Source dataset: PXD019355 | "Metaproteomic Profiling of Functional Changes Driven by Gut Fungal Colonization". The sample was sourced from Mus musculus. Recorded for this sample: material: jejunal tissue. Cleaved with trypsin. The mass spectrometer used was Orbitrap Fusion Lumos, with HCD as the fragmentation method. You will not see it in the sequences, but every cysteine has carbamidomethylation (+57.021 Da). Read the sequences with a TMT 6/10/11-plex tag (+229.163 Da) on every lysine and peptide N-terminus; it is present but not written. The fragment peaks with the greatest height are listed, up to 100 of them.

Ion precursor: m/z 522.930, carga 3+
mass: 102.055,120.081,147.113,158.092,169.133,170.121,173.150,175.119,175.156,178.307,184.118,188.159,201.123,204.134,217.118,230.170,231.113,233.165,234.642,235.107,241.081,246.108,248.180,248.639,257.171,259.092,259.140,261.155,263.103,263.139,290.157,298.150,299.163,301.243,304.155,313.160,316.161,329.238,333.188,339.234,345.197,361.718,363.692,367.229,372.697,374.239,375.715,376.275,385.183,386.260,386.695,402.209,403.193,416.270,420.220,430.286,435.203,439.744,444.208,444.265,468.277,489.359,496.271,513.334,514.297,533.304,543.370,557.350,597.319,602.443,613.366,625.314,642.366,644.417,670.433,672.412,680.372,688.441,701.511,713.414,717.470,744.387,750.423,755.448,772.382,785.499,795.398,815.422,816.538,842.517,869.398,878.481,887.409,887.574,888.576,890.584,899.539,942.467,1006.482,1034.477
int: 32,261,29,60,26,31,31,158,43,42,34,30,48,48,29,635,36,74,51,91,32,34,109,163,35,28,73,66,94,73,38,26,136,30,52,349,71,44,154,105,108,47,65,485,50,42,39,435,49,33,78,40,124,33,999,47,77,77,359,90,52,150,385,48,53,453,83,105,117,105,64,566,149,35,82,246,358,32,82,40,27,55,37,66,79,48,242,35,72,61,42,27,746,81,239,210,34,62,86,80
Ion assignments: imm. E at 102.055 | imm. F at 120.081 | y1-NH3 at 158.092 | y1 at 175.119 | b1 2+ at 184.118 | internal IS at 201.123 | cleaved tag at 230.170 | internal FD-CO at 235.107 | internal EE-H2O at 241.081 | internal SGT at 246.108 | b2 2+ at 248.639 | internal EE at 259.092 | y2-NH3 at 259.140 | internal FD at 263.103 | b3-H2O 2+ at 304.155 | b3 2+ at 313.160 | y3-NH3 at 316.161 | y3 at 333.188 | a1 at 339.234 | b1 at 367.229 | b4 2+ at 386.695 | y4-H2O at 402.209 | y4-NH3 at 403.193 | y4 at 420.220 | b5-H2O 2+ at 435.203 | b5 2+ at 444.208 | a2 at 468.277 | b2 at 496.271 | y5 at 533.304 | a3 at 597.319 | b3 at 625.314 | y6 at 680.372 | a4 at 744.387 | b4 at 772.382 | y7 at 795.398 | b5-H2O at 869.398 | b5 at 887.409 | y8 at 942.467 | a6 at 1006.482 | b6 at 1034.477
Shortlist: {"HEEFDFISGTR": 0.99}
Modified residues: only the fixed ones
Molecular formula: C67[13C]4H104N17[15N]O22
Monoisotopic mass: 1565.7677 Da
Share of listed intensity explained: 65%
Bond coverage: 9 of 10
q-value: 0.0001
Residues whose order the peaks leave open: G9-T10